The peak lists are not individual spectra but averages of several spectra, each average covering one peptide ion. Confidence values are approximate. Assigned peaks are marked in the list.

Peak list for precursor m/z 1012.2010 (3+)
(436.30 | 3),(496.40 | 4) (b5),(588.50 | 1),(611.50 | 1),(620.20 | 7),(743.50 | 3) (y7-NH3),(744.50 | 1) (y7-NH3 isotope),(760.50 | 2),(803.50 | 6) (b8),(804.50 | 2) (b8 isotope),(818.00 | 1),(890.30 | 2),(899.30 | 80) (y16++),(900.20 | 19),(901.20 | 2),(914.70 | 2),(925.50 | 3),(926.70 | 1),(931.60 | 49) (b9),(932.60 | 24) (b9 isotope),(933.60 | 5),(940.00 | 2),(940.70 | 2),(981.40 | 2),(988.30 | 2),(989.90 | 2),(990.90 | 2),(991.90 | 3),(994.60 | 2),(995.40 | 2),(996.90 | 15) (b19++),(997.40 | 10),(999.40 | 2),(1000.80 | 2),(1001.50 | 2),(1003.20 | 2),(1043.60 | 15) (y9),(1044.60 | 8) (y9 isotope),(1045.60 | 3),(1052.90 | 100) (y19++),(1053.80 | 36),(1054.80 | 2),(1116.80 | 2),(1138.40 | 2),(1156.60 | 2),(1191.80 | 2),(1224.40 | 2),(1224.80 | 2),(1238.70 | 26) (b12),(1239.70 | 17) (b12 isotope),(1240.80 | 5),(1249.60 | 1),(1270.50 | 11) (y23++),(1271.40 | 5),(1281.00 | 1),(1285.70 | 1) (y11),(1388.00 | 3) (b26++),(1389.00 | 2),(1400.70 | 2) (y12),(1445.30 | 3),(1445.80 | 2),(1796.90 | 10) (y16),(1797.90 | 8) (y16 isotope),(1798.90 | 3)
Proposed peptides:
1. KPQAAPPLQPPLPPSDDELPWGDLTLNK, probability 90%
Mods: none; Chemical formula: C139H216N34O42; Calculated mass: 3033.5811 Da; Explained intensity: 71%; Cleavages seen: 8 of 27

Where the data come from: The biological material was derived from Rattus norvegicus. MS/MS fragmentation: CID. MS2 resolution: low (0.5 m/z tolerance).